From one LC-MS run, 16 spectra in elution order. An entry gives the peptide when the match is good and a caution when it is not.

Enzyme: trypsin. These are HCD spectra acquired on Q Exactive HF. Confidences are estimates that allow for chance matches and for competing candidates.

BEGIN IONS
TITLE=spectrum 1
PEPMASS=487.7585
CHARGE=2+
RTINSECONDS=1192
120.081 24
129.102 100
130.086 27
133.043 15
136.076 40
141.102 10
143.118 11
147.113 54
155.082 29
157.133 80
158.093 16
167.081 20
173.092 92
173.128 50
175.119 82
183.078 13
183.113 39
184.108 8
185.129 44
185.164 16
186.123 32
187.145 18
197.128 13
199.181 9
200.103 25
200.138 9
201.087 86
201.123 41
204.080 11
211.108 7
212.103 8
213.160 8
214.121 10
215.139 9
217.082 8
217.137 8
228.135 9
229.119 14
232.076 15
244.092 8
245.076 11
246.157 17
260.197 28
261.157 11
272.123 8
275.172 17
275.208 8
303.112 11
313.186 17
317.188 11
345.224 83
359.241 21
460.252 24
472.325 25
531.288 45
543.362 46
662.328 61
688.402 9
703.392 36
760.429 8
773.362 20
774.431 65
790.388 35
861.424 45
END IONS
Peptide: IAQMADGLR - very high
Peak identities: a2 = 157.133 | y1-NH3 = 158.093 | y1 = 175.119 | b2 = 185.129 | int. ADG = 244.092 | b3 = 313.186 | y3 = 345.224 | y4 = 460.252 | y5 = 531.288 | y6 = 662.328 | y7-NH3 = 773.362 | y7 = 790.388 | y8 = 861.424

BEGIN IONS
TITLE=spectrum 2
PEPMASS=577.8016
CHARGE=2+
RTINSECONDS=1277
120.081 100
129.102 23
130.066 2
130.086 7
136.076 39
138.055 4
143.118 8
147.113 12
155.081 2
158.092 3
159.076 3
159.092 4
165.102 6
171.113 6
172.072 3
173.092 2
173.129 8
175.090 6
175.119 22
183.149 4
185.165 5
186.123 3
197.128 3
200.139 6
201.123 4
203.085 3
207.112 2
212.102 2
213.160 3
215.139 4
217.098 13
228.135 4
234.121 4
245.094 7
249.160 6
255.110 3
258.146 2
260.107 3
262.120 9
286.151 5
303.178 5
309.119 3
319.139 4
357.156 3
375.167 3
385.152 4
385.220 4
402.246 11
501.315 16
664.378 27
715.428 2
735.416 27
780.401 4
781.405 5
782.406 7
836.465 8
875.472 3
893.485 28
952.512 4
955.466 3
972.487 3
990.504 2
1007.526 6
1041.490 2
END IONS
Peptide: FNGTAYVVQR - very high
Peak identities: imm(F) = 120.081 | imm(Y) = 136.076 | int. TA-H2O = 155.081 | y1-NH3 = 158.092 | int. GT = 159.076 | int. NG = 172.072 | int. TA = 173.092 | y1 = 175.119 | int. VQ-CO = 200.139 | int. VQ = 228.135 | a2 = 234.121 | b2-NH3 = 245.094 | b2 = 262.120 | y2-NH3 = 286.151 | y2 = 303.178 | b3 = 319.139 | y3-NH3 = 385.220 | y3 = 402.246 | y4 = 501.315 | y5 = 664.378 | y6 = 735.416 | y7 = 836.465 | y8-H2O = 875.472 | y8 = 893.485 | y9-NH3 = 990.504 | y9 = 1007.526

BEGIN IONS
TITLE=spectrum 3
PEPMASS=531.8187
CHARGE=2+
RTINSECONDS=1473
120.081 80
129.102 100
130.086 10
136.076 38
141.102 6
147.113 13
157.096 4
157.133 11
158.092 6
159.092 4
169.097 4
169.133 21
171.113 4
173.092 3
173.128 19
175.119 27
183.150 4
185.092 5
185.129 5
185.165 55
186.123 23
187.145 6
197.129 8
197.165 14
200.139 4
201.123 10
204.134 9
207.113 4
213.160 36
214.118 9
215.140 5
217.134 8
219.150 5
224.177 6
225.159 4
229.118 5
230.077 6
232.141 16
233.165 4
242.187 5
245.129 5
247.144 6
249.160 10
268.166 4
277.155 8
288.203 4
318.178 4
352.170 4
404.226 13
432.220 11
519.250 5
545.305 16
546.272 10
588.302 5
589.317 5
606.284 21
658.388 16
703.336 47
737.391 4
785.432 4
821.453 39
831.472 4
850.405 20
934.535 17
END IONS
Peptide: KLYLLAEGR - very high
Peak identities: imm(Y) = 136.076 | y1-NH3 = 158.092 | y1 = 175.119 | b2-H2O = 224.177 | b2-NH3 = 225.159 | y2 = 232.141 | b2 = 242.187 | y4 = 432.220 | y5 = 545.305 | y6 = 658.388 | y7 = 821.453 | y8 = 934.535

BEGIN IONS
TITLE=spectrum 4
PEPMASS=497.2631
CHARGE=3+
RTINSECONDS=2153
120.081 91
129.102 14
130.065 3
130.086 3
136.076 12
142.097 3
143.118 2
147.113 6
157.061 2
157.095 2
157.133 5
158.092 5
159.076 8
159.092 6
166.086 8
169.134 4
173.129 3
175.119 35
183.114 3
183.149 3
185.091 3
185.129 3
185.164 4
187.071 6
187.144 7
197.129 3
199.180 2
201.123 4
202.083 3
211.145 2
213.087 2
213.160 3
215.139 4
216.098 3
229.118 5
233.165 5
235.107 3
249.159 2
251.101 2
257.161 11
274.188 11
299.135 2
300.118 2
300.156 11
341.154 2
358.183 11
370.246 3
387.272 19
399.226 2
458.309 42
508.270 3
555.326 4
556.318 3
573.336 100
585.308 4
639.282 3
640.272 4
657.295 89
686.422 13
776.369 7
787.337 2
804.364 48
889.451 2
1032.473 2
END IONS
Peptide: SNRPSDFIDALVR - very high
Peak identities: imm(F) = 120.081 | int. AL-CO = 157.133 | y1-NH3 = 158.092 | int. DA-CO = 159.076 | y1 = 175.119 | int. PS = 185.091 | int. AL = 185.129 | int. LV-CO = 185.164 | int. DA = 187.071 | int. ID-CO = 201.123 | b2 = 202.083 | int. LV = 213.160 | int. ID = 229.118 | y2-NH3 = 257.161 | y2 = 274.188 | int. PSD = 300.118 | int. IDA = 300.156 | b3-NH3 = 341.154 | b3 = 358.183 | y3-NH3 = 370.246 | y3 = 387.272 | int. DALV = 399.226 | y4 = 458.309 | y5-H2O = 555.326 | y5 = 573.336 | b6-H2O = 639.282 | b6-NH3 = 640.272 | b6 = 657.295 | y6 = 686.422 | a7 = 776.369 | b7-NH3 = 787.337 | b7 = 804.364 | b9 = 1032.473

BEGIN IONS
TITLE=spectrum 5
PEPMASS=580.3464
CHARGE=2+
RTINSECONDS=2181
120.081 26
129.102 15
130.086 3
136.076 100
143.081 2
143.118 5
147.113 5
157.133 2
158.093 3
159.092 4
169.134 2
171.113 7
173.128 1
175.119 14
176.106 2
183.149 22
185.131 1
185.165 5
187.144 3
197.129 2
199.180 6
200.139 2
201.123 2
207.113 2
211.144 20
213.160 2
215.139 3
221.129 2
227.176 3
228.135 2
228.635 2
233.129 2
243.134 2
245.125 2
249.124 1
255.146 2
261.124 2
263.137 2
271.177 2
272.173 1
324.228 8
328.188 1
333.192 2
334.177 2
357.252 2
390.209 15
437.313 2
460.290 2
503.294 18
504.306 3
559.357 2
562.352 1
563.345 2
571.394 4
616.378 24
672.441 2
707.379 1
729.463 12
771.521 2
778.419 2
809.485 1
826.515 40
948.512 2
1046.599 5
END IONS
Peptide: LGYPLLLGASR - very high
Peak identities: imm(Y) = 136.076 | a2 = 143.118 | y1-NH3 = 158.093 | b2 = 171.113 | y1 = 175.119 | int. PL-CO = 183.149 | int. LL-CO = 199.180 | int. PL = 211.144 | int. LL = 227.176 | int. YP-CO = 233.129 | y2-NH3 = 245.125 | int. YP = 261.124 | int. PLL = 324.228 | y3 = 333.192 | b3 = 334.177 | y4 = 390.209 | int. PLLL = 437.313 | y5 = 503.294 | y6 = 616.378 | y7 = 729.463 | b8-H2O = 809.485 | y8 = 826.515 | y10 = 1046.599

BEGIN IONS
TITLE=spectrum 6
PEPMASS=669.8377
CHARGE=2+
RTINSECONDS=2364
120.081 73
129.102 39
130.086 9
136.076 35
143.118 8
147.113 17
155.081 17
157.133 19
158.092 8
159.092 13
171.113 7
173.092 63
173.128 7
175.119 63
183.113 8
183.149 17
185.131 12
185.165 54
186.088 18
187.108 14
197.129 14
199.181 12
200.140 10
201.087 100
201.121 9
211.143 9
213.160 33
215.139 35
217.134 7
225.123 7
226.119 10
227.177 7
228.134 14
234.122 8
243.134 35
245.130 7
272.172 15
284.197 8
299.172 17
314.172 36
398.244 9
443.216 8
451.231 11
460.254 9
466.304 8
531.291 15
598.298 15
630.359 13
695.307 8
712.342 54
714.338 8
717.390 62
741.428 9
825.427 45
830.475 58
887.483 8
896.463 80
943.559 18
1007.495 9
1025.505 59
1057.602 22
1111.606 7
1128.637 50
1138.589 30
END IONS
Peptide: AELEAINFFER - very high
Peak identities: imm(F) = 120.081 | int. AI-CO = 157.133 | y1-NH3 = 158.092 | a2 = 173.092 | y1 = 175.119 | int. AI = 185.131 | int. IN-CO = 200.140 | b2 = 201.087 | int. EL-CO = 215.139 | int. EL-H2O = 225.123 | int. IN = 228.134 | int. EL = 243.134 | int. AIN = 299.172 | b3 = 314.172 | b4 = 443.216 | y3 = 451.231 | y4 = 598.298 | y5 = 712.342 | y6 = 825.427 | y7 = 896.463 | y8-H2O = 1007.495 | y8 = 1025.505 | y9 = 1138.589

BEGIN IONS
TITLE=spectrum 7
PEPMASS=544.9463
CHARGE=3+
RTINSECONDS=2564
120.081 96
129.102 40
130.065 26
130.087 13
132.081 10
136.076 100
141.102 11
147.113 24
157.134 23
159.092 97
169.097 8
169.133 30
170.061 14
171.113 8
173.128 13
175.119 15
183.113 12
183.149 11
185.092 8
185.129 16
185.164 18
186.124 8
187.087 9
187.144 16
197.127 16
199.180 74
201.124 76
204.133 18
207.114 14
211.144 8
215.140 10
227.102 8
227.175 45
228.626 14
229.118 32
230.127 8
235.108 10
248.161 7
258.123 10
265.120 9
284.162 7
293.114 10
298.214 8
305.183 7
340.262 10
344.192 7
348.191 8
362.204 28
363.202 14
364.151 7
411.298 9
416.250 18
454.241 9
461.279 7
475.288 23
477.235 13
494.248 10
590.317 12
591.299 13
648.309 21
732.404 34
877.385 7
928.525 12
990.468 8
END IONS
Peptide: DIVTTILNDGPMSTR - very high
Peak identities: y1 = 175.119 | a2 = 201.124 | b2 = 229.118 | y3 = 363.202 | y4 = 494.248 | y5 = 591.299 | y6 = 648.309 | y8 = 877.385 | y9 = 990.468
Apparently also in the isolation window: IILAYEPVWAIGTGK (3+, m/z 544.31): y1 = 147.113 | y2 = 204.133 | b2 = 227.175 | y3 = 305.183 | b3 = 340.262 | y4 = 362.204 | b4 = 411.298 | y5 = 475.288 | y7 = 732.404 | y9 = 928.525

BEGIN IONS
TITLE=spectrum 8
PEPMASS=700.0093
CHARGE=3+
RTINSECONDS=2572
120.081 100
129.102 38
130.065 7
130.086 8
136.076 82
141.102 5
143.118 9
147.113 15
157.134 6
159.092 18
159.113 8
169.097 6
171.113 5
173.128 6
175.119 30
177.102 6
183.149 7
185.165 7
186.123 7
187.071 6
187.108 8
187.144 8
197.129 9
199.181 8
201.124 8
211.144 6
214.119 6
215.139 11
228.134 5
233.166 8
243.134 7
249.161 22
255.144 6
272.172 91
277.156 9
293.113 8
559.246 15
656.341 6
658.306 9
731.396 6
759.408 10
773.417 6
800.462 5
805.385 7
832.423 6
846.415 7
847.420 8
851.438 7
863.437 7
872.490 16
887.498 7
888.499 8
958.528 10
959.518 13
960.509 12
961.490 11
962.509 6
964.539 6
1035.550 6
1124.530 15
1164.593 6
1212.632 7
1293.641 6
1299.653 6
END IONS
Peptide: KLAGIM(+15.99)EIYEEFVGDDPR - very high
Peak identities: imm(F) = 120.081 | imm(Y) = 136.076 | int. GI-CO = 143.118 | int. GI = 171.113 | y1 = 175.119 | int. EI-CO = 215.139 | b5-H2O++ = 233.166 | int. EI = 243.134 | int. IY-CO = 249.161 | y2-NH3 = 255.144 | y2 = 272.172 | int. IY = 277.156 | int. YE = 293.113 | y5 = 559.246 | b7 = 759.408 | y7 = 805.385 | b15-H2O++ = 847.420 | b8 = 872.490 | b9 = 1035.550 | b10 = 1164.593 | b11 = 1293.641

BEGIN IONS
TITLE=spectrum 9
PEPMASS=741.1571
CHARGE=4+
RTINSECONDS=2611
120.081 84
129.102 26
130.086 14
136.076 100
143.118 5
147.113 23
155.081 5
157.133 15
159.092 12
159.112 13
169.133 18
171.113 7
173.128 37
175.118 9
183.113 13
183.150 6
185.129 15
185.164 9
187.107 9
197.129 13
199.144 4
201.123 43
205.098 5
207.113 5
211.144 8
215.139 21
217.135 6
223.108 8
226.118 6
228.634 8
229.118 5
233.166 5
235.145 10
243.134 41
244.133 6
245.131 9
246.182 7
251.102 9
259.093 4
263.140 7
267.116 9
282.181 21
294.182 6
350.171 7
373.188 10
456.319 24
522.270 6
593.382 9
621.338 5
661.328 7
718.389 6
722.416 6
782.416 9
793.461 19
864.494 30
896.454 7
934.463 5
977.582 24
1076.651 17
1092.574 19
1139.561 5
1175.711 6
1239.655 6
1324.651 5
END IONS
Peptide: ISVYTTRPDTVFGVSYVVLAAEHPLVK - high
Peak identities: imm(F) = 120.081 | y1-H2O = 129.102 | y1-NH3 = 130.086 | imm(Y) = 136.076 | y1 = 147.113 | int. LA-CO = 157.133 | int. SV-CO = 159.112 | a2 = 173.128 | b2-H2O = 183.113 | int. PL-CO = 183.150 | int. LA = 185.129 | int. SV = 187.107 | int. VV = 199.144 | b2 = 201.123 | int. FG = 205.098 | int. PL = 211.144 | int. SY-CO = 223.108 | int. VY-CO = 235.145 | y2 = 246.182 | int. SY = 251.102 | int. VY = 263.140 | b3-H2O = 282.181 | int. SVY = 350.171 | y4 = 456.319 | int. YTTR = 522.270 | y5 = 593.382 | y6 = 722.416 | y7 = 793.461 | y8 = 864.494 | y9 = 977.582 | y10 = 1076.651 | y11 = 1175.711

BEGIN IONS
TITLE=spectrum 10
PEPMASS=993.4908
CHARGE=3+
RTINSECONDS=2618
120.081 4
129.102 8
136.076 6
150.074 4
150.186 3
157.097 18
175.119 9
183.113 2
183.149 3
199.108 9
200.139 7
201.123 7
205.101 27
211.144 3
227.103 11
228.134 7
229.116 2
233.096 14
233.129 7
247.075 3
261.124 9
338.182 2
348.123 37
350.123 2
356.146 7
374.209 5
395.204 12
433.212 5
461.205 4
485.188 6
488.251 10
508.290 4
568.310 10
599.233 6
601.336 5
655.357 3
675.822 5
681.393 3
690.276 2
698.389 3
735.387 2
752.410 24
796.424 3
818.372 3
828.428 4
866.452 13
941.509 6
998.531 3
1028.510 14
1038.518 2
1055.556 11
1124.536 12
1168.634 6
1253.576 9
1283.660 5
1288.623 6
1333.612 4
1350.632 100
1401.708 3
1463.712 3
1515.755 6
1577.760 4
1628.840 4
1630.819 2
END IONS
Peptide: TMDIGGDKPLPYLNIPEEENPFLGYR - very high
Peak identities: imm(F) = 120.081 | imm(Y) = 136.076 | y1 = 175.119 | int. PL-CO = 183.149 | int. PE-CO = 199.108 | int. LN-CO = 200.139 | a2 = 205.101 | int. PL = 211.144 | int. PE = 227.103 | int. LN = 228.134 | b2 = 233.096 | int. PY-CO = 233.129 | int. MD = 247.075 | int. PY = 261.124 | y2 = 338.182 | b3 = 348.123 | int. PEE = 356.146 | int. LPY = 374.209 | y3 = 395.204 | a4 = 433.212 | b4 = 461.205 | int. PEEE = 485.188 | int. PYLN = 488.251 | y4 = 508.290 | int. PEEEN = 599.233 | int. PYLNI = 601.336 | y5 = 655.357 | y11++ = 675.822 | b7 = 690.276 | int. PLPYLN = 698.389 | y6-NH3 = 735.387 | y6 = 752.410 | b8 = 818.372 | y7 = 866.452 | b10 = 1028.510 | y9 = 1124.536 | y10 = 1253.576 | b12 = 1288.623 | y11-NH3 = 1333.612 | y11 = 1350.632 | b13 = 1401.708 | y12 = 1463.712 | b14 = 1515.755 | y13 = 1577.760 | b15 = 1628.840

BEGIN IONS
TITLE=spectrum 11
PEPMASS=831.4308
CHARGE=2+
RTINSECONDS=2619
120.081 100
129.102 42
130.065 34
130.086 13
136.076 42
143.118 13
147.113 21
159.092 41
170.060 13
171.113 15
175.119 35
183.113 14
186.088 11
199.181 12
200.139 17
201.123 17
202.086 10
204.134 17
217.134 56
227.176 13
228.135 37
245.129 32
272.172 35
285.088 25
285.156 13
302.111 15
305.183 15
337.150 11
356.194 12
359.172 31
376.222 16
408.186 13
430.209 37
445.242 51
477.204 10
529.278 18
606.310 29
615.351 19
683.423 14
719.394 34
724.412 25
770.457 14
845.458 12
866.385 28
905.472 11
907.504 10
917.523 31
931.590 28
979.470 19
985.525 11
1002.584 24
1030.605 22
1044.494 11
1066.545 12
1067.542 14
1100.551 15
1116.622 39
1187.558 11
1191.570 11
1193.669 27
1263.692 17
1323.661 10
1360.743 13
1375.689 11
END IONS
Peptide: WDPFNAVIITEATGK - very high
Peak identities: imm(F) = 120.081 | y1-H2O = 129.102 | y1-NH3 = 130.086 | y1 = 147.113 | imm(W) = 159.092 | y2 = 204.134 | int. NAV = 285.156 | b2 = 302.111 | y3 = 305.183 | int. PFN = 359.172 | y4 = 376.222 | int. PFNA = 430.209 | int. PFNAV = 529.278 | y6 = 606.310 | y7 = 719.394 | y10 = 1002.584 | y11 = 1116.622 | y12 = 1263.692 | y13 = 1360.743

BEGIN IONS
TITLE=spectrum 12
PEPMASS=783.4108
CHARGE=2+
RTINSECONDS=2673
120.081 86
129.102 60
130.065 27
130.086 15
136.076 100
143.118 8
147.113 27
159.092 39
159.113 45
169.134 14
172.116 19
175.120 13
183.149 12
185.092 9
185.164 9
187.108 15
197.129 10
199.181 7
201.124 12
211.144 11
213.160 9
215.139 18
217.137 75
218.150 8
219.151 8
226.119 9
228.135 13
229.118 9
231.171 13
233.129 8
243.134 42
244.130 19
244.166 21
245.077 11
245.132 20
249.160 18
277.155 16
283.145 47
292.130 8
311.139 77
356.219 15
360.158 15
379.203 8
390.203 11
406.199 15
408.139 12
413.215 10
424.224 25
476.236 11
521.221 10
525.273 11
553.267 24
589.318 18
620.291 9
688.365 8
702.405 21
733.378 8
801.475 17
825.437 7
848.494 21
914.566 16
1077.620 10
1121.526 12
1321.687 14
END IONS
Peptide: MLDEYLVLLEEAK - very high
Peak identities: y1-H2O = 129.102 | y1-NH3 = 130.086 | imm(Y) = 136.076 | y1 = 147.113 | y2-NH3 = 201.124 | a2 = 217.137 | y2 = 218.150 | b2 = 245.132 | int. LLE = 356.219 | b3 = 360.158 | int. EYL = 406.199 | int. DEY = 408.139 | y4 = 476.236 | int. LDEY = 521.221 | y5 = 589.318 | y6 = 702.405 | y7 = 801.475 | y8 = 914.566 | y9 = 1077.620 | y11 = 1321.687

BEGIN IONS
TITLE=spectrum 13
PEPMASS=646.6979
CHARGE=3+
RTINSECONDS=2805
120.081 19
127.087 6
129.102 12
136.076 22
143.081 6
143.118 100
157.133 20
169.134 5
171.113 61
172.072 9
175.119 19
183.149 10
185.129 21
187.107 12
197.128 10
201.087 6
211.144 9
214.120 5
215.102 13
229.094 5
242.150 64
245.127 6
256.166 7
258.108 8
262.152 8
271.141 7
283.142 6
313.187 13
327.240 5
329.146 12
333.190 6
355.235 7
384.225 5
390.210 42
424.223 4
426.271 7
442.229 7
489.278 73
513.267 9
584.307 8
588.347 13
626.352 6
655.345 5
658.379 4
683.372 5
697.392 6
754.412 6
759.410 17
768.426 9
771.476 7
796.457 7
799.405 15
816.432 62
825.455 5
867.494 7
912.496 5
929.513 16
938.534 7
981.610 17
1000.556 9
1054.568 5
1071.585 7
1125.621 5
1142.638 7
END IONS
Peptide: QVIGVEGALFKSFWTKK - low
Peak identities: imm(F) = 120.081 | y1-H2O = 129.102 | y6-NH3++ = 390.210 | b6 = 626.352 | b7 = 683.372 | b8 = 754.412 | b9 = 867.494 | y8-NH3 = 1054.568 | y8 = 1071.585 | b11-NH3 = 1125.621

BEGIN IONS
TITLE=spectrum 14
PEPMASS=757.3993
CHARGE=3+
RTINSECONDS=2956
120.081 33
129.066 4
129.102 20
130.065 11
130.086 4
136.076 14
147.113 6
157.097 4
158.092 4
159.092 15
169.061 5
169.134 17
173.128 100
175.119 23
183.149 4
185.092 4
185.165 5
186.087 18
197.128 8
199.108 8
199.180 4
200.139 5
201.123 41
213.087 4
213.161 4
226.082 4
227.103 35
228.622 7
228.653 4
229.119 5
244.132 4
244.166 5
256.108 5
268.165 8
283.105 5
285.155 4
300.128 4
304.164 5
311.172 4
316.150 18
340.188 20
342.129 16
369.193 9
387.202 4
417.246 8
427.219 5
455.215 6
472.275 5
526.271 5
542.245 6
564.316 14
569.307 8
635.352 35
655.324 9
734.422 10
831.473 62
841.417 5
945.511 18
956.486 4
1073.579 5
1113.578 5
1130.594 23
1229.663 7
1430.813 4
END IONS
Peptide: SLDPEIWSLVGQNPVAFLER - very high
Peak identities: imm(F) = 120.081 | int. VG-CO = 129.102 | int. VG = 157.097 | y1-NH3 = 158.092 | imm(W) = 159.092 | int. PV-CO = 169.134 | a2 = 173.128 | y1 = 175.119 | int. DP-CO = 185.092 | int. LV-CO = 185.165 | int. GQ = 186.087 | int. PV = 197.128 | int. PE-CO = 199.108 | b2 = 201.123 | int. DP = 213.087 | int. LV = 213.161 | int. PE = 227.103 | int. LD = 229.119 | int. PVA = 268.165 | int. VGQ = 285.155 | int. GQN = 300.128 | y2 = 304.164 | int. NPV = 311.172 | b3 = 316.150 | int. PEI = 340.188 | int. DPE = 342.129 | int. IWS-H2O = 369.193 | int. IWS = 387.202 | y3 = 417.246 | int. LDPE = 455.215 | b5 = 542.245 | y4 = 564.316 | y5 = 635.352 | b6 = 655.324 | y6 = 734.422 | y7 = 831.473 | b7 = 841.417 | y8 = 945.511 | y9 = 1073.579 | y10-NH3 = 1113.578 | y10 = 1130.594 | y11 = 1229.663

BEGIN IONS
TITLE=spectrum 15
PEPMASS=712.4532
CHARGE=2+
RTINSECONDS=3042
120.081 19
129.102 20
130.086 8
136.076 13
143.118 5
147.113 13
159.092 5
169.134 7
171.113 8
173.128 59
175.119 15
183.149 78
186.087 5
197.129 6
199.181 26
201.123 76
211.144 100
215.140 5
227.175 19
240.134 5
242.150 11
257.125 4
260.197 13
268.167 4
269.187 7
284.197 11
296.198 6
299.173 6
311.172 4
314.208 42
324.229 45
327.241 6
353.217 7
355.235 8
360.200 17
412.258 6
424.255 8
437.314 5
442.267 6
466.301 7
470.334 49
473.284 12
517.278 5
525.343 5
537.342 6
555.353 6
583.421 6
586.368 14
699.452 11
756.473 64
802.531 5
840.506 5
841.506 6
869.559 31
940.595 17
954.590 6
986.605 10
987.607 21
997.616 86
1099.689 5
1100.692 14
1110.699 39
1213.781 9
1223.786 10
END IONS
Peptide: SIILGAIGLLLGQR - very high
Peak identities: int. LG-CO = 143.118 | int. LG = 171.113 | a2 = 173.128 | y1 = 175.119 | int. GQ = 186.087 | int. II-CO = 199.181 | b2 = 201.123 | int. II = 227.175 | int. LGA = 242.150 | int. ILG = 284.197 | b3-H2O = 296.198 | int. LGQ = 299.173 | b3 = 314.208 | int. ILGA = 355.235 | y3 = 360.200 | int. LLGQ = 412.258 | b5-H2O = 466.301 | y4 = 473.284 | b6-H2O = 537.342 | b6 = 555.353 | y5 = 586.368 | y6 = 699.452 | y7 = 756.473 | y8 = 869.559 | y9 = 940.595 | y10 = 997.616 | y11 = 1110.699 | y12 = 1223.786

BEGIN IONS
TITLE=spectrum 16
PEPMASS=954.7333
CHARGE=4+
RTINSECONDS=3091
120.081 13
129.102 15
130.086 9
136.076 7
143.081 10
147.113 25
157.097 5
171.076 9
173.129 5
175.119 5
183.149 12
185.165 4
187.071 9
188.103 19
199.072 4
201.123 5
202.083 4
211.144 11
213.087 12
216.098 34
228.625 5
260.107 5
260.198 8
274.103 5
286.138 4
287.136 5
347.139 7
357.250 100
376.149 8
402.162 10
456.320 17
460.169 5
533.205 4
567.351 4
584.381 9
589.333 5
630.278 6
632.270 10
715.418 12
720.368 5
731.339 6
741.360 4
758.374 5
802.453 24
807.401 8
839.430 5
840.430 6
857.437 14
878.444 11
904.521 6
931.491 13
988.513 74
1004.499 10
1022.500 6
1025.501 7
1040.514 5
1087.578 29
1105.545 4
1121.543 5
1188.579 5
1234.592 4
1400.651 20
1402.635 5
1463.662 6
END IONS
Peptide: NTADLDKVFTENDIEAVIHFAANSLVGESMQVPLK - very high
Peak identities: imm(F) = 120.081 | y1-H2O = 129.102 | y1-NH3 = 130.086 | int. AA = 143.081 | y1 = 147.113 | int. VG = 157.097 | int. SL-CO = 173.129 | int. PL-CO = 183.149 | int. AD = 187.071 | a2 = 188.103 | b2-NH3 = 199.072 | int. SL = 201.123 | int. NS = 202.083 | int. PL = 211.144 | b2 = 216.098 | int. MQ = 260.107 | y2 = 260.198 | int. GES = 274.103 | int. VGE = 286.138 | b3 = 287.136 | int. SMQ = 347.139 | y3 = 357.250 | b4 = 402.162 | y4 = 456.320 | int. TEND = 460.169 | y5-NH3 = 567.351 | y5 = 584.381 | b6 = 630.278 | y6 = 715.418 | b7 = 758.374 | y7 = 802.453 | b8-H2O = 839.430 | b8 = 857.437 | y8 = 931.491 | y9 = 988.513 | b9 = 1004.499 | y10 = 1087.578 | b10 = 1105.545 | b11 = 1234.592 | b13 = 1463.662